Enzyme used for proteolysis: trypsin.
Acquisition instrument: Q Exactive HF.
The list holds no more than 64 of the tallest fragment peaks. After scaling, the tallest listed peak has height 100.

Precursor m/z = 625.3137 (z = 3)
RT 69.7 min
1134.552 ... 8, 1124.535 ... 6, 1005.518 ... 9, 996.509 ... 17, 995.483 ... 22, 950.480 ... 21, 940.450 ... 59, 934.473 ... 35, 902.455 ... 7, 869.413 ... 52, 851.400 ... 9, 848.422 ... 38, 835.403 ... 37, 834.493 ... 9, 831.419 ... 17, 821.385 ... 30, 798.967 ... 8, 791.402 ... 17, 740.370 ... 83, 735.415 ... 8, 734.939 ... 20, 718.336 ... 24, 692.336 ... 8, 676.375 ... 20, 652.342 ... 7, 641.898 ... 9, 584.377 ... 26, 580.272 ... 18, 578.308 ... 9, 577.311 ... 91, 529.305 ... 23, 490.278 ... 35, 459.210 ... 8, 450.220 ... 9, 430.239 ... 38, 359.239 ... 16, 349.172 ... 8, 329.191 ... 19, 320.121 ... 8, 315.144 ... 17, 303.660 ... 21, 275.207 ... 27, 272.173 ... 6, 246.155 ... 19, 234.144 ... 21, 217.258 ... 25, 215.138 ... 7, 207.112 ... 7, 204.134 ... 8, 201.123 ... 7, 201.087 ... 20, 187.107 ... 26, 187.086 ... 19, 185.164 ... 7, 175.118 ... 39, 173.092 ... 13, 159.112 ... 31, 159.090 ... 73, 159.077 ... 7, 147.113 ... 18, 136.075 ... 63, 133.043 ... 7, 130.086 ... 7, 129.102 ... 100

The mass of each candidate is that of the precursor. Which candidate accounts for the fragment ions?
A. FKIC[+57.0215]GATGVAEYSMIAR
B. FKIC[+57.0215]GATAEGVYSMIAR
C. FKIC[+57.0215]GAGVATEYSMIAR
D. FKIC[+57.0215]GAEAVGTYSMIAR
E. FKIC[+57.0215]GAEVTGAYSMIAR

A fits best.

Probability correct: 98%
Assignments: {"175.118": "y1", "246.155": "y2", "359.239": "y3", "490.278": "y4", "577.311": "y5", "740.370": "y6", "869.413": "y7", "940.450": "y8", "303.660": "b5²⁺", "835.403": "b8", "934.473": "b9", "1005.518": "b10", "1134.552": "b11", "851.400": "y7-H2O", "133.043": "immonium C(cam)", "136.075": "immonium Y"}